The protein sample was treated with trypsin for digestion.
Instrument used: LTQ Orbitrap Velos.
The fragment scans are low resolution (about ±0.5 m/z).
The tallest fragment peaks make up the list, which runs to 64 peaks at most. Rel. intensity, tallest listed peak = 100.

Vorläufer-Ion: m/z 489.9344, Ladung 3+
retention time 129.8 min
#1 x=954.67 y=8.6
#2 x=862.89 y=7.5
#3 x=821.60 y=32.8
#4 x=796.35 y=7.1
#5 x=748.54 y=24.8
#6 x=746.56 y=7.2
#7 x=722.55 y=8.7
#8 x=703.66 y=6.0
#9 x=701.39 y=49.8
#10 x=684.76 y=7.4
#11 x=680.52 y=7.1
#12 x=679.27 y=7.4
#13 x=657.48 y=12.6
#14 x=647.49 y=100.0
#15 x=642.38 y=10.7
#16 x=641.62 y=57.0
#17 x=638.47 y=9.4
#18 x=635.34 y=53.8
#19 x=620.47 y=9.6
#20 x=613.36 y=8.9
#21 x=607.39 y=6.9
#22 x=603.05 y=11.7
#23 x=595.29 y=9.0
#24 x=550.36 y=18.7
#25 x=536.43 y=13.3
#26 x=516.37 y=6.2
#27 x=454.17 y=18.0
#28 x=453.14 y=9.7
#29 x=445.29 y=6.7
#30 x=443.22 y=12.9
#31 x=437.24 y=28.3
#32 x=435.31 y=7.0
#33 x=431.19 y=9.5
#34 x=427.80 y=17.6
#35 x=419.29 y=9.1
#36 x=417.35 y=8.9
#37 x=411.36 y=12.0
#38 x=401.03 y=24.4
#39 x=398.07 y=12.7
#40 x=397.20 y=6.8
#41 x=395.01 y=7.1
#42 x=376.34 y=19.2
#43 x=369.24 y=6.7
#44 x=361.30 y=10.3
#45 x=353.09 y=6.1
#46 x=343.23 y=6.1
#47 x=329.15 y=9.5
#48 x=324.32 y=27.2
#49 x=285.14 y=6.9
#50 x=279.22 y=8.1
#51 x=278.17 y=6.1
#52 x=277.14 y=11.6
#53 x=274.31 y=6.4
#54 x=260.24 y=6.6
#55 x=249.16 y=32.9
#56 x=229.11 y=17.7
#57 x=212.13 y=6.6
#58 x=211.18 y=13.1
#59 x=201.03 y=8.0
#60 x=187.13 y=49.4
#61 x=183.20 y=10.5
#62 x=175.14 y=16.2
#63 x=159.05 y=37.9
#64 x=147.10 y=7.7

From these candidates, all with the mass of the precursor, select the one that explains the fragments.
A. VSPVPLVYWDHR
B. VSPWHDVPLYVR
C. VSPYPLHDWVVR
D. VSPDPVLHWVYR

Option: B; peptide: VSPWHDVPLYVR.

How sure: secure, 99%
Peak annotations:
y5 or b11 2+ 647.49
y10 2+ 641.62
b2 187.13
immonium W 159.05
b7 821.60
y3 437.24
y5 2+ 324.32
y4 550.36
y1 175.14
b7 2+ 411.36
y7 2+ 431.19
b11-H2O 2+ 638.47
y3-H2O 419.29
y11 2+ 684.76
y6 746.56
b5 607.39
y2 274.31
b9 2+ 516.37